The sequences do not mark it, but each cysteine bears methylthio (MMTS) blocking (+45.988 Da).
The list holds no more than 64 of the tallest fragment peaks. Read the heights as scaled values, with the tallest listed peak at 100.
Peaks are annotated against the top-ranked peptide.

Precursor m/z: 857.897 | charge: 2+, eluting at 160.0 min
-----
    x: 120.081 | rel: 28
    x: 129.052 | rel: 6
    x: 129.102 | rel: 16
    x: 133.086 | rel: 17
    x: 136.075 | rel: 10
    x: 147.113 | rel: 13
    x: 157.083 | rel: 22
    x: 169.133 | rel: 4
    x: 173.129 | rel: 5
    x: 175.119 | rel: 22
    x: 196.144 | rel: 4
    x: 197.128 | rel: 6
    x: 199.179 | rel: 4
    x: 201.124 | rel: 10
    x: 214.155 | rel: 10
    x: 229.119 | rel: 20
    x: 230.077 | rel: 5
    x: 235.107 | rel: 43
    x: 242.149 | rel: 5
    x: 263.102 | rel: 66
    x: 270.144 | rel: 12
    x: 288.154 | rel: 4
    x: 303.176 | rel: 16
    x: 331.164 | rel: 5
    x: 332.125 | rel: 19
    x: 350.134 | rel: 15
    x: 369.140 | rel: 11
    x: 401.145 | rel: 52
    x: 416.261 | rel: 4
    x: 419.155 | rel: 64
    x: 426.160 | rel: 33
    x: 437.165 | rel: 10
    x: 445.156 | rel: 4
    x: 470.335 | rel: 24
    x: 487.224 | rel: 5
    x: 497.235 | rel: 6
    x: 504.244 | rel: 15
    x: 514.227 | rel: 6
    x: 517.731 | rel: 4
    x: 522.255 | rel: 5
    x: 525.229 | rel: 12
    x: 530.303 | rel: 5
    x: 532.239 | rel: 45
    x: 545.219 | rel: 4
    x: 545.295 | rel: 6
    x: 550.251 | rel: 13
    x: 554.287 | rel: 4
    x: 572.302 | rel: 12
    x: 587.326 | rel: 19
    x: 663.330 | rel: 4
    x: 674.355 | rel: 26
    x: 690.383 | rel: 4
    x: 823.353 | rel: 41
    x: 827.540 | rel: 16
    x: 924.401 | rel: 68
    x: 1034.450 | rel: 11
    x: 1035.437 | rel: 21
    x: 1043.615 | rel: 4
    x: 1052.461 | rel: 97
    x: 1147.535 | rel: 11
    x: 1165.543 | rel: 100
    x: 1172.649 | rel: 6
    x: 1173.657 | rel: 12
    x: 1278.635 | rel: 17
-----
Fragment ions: 175.119 [y1], 303.176 [y2], 416.261 [y3], 530.303 [y4], 587.326 [y5], 674.355 [y6], 823.353 [y7], 924.401 [y8], 1052.461 [y9], 1165.543 [y10], 1278.635 [y11], 263.102 [b2], 350.134 [b3], 437.165 [b4], 550.251 [b5], 663.330 [b6], 1034.450 [y9-18], 1035.437 [y9-17], 517.731 [y9-18(2+)], 1147.535 [y10-18], 332.125 [b3-18], 419.155 [b4-18], 532.239 [b5-18], 235.107 [a2], 522.255 [a5], 173.129 [internal-SI-28], 201.124 [internal-SI], 214.155 [internal-IQ-28], 242.149 [internal-IQ], 270.144 [internal-SSI-18], 288.154 [internal-SSI], 120.081 [Imm-F]
Shortlist:
#1 DFSSIIQTCSGNIQR (0.99)
Mods: only the fixed ones
Chemical formula: C70H115N21O25S2
Cleavages seen: 13 of 14
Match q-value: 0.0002
Source protein: Syntaxin-12 (STX12, Q86Y82)
Protein's organism: Homo sapiens
Order taken from the database: D1-F2

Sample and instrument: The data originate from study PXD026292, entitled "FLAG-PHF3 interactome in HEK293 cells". The sample material stems from Homo sapiens. The study identifies PHF3 as a reader of the phosphorylated RNA polymerase II C-terminal domain and a regulator of transcription and mRNA stability. This dataset maps the PHF3 interactome: FLAG-tagged PHF3 was transiently expressed in HEK293T cells and immunoprecipitated with anti-FLAG beads, with empty-vector immunoprecipitations as controls, across several independent experiments. Anti-FLAG M2 immunoprecipitation from transfected HEK293T lysates, glycine elution, reduction/alkylation, trypsin digest, C18 StageTip desalting; nanoLC (PepMap C18, 120 min gradient) on Q Exactive, data-dependent top-12 MS/MS. Conditions of this sample: strain: HEK293T; material: cells (anti-FLAG immunoprecipitate); time: 48 h after transfection. Enzyme: trypsin. Fragmentation by HCD; spectra measured on Q Exactive.